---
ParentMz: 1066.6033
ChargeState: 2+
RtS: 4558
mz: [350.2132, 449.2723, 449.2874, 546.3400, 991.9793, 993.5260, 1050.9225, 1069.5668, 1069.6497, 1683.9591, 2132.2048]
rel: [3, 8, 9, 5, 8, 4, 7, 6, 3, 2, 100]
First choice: HIVVPTETDALLLENNLIK
Match confidence: low
Neutral mass: 2131.192 Da
Peak labels: y9 (1069.6497) | b3 +HIV (350.2132) | b4 +V (449.2874) | b5 +P (546.3400) | precursor (2132.2048)

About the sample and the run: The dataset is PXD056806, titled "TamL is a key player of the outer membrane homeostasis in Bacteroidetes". The sample under study is from Flavobacterium johnsoniae. Peptides were generated by digestion with trypsin. Instrument for these spectra: timsTOF Pro.